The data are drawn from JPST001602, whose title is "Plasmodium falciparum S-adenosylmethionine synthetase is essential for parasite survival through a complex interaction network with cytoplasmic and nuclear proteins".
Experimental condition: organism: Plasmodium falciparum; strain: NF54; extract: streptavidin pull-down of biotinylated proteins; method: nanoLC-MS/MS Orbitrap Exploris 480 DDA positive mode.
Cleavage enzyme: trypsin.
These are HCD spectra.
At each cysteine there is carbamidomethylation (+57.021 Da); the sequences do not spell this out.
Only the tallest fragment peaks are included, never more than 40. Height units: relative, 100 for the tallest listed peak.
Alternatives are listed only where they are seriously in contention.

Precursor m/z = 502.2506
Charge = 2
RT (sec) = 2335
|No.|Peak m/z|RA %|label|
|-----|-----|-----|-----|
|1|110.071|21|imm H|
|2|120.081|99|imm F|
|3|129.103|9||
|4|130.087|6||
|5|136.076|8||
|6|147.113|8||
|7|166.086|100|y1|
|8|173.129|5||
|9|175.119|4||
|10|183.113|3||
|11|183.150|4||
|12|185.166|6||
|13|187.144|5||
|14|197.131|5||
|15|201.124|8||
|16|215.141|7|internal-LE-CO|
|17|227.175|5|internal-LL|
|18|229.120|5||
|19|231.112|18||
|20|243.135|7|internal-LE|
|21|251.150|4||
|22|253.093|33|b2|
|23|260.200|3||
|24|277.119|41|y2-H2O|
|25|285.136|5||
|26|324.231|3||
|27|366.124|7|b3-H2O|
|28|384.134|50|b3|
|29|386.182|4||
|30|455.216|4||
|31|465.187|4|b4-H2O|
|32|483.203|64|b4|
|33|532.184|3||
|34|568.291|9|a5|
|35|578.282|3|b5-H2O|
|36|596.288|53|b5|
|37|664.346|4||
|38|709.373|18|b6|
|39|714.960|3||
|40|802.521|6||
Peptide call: DHMVLLEF (99%)
Modifications: none; Molecular formula: C46H70N10O13S; Theoretical neutral mass: 1002.4845 Da; Intensity explained: 79%; Measured neutral mass: 1002.487 Da; Stretches of unproven order: D1-H2